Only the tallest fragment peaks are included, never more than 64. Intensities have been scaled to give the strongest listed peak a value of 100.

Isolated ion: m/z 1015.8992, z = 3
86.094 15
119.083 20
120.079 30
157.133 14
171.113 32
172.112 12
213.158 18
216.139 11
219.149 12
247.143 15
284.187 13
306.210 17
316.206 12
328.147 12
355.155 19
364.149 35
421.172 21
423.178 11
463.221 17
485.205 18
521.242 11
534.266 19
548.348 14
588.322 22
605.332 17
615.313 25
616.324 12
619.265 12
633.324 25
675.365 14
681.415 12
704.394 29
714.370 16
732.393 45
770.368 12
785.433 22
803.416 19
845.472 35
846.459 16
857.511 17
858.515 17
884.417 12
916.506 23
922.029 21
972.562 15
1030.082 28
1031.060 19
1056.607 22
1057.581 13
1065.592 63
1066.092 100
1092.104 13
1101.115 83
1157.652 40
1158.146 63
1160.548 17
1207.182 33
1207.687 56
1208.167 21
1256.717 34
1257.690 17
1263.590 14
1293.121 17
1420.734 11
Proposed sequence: GISEFVVLAADTEPLEILLHLPLLAEDK, probability 90%
Mods: none
Formula: C141H229N31O43
Calculated monoisotopic mass: 3044.6686 Da
Backbone bonds with an ion: 11 of 27
Measured neutral mass: 3044.676 Da
Residues whose order the peaks leave open: G1-I2, S3-F5, P14-L21, P22-K28
Matched peaks:
  1066.092 y19^2+ isotope
  1101.115 y20^2+
  1158.146 y21^2+ isotope
  1065.592 y19^2+
  1207.687 y22^2+ isotope
  732.393 b7
  1157.652 y21^2+
  845.472 b8
  364.149 int. SEF
  1256.717 y23^2+
  1207.182 y22^2+
  171.113 b2
  120.079 imm. F
  704.394 a7
  1030.082 y18^2+
  633.324 b6
  615.313 b6-18
  916.506 b9
  785.433 y7
  922.029 y16^2+
  534.266 b5
  213.158 int. VL
  857.511 y15^2+
  463.221 int. SEFV
  605.332 a6
  714.370 b7-18
  86.094 imm. L/I
  972.562 y17^2+
  247.143 int. FV
  1092.104 y20-18^2+
  219.149 int. FV-28

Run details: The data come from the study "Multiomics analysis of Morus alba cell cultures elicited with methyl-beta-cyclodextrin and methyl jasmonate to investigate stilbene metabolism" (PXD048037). The material is from Morus alba. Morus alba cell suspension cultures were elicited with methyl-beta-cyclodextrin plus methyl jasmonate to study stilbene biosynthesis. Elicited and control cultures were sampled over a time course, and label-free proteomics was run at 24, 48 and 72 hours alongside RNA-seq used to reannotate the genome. Sample details: material: suspension culture cells; extract: total protein, phenol extraction, tryptic digest. Digestion: trypsin. Precursors were fragmented using CID; instrument: 6550 iFunnel Q-TOF LC/MS.